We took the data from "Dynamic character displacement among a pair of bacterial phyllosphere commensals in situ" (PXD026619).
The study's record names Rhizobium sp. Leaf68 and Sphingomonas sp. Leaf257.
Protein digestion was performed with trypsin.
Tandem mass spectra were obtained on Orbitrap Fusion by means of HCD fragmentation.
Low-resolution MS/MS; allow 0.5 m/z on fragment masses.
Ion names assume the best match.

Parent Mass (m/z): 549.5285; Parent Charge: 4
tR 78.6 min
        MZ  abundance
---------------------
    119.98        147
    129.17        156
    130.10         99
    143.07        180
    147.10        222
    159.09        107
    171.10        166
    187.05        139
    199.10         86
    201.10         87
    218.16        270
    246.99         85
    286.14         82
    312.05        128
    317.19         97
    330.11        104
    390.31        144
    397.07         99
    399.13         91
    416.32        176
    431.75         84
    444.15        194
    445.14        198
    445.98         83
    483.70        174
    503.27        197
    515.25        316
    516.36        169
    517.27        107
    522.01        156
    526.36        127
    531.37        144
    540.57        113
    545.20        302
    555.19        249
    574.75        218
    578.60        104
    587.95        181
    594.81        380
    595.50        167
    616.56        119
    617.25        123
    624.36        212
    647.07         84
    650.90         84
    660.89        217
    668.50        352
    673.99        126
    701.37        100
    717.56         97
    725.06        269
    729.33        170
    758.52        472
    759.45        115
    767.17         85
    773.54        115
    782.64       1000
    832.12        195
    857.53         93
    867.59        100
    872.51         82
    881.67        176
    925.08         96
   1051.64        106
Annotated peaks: 147.10: y1, 218.16: y2, 317.19: y3, 416.32: y4, 531.37: y5, 701.37: y7, 758.52: y8, 857.53: y9, 1051.64: y11, 526.36: y11 2+, 594.81: y12 2+, 668.50: y13 2+, 725.06: y14 2+, 782.64: y15 2+, 832.12: y16 2+, 867.59: y17 2+, 925.08: y18 2+, 617.25: y18 3+, 129.17: y1-H2O, 201.10: y2-NH3, 199.10: b2-NH3, 330.11: b3-NH3, 444.15: b4-H2O, 445.14: b4-NH3, 515.25: b5-H2O, 729.33: b7-H2O, 660.89: y19 3+ or b12-H2O 2+, 545.20: precursor-H2O 4+, 119.98: immonium F, 759.45: y8 M+1
Rank 1: QSMDAVDLFHGHVGGIDVVAK, confident
Molecular formula: C96H151N27O30S
Mass error: +0.4 ppm
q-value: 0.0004